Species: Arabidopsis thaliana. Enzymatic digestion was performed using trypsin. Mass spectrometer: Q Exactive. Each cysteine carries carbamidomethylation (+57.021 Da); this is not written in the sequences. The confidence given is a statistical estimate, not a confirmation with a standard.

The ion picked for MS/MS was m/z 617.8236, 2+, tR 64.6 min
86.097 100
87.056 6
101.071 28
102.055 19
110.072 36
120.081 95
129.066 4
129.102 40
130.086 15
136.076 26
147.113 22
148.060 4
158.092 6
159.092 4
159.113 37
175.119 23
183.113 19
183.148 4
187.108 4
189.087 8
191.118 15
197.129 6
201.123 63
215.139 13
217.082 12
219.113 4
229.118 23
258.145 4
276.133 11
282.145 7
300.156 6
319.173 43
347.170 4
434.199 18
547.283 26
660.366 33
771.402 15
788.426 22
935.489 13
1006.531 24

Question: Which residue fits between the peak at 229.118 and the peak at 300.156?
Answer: That is a gap of 71.038, so it matches alanine (A) (residue mass 71.037).

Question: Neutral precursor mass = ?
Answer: Computed: 1233.633 Da. Method: (m/z − 1.00728) × 2.

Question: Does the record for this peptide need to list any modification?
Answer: Nope.

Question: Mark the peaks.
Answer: 175.12 -> y1 +R, 319.17 -> y3 +SG, 434.20 -> y4 +D, 547.28 -> y5 +L, 660.37 -> y6 +L, 788.43 -> y7 +Q, 935.49 -> y8 +F, 1006.53 -> y9 +A, 229.12 -> b2 +EV, 300.16 -> b3 +A, 158.09 -> y1-NH3, 771.40 -> y7-NH3, 282.15 -> b3-H2O, 102.06 -> a1, 201.12 -> a2, 191.12 -> int AF-CO, 219.11 -> int AF, 276.13 -> int FQ, 347.17 -> int AFQ, 86.10 -> Imm-L/I, 101.07 -> Imm-Q, 120.08 -> Imm-F

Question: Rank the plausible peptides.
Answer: EVAFQLLDSGR (confidence 0.99)

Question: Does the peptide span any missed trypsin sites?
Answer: Zero.

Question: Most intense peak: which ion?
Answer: Ion: Imm-L/I. m/z: 86.097. Corresponds to the immonium ion of leucine or isoleucine.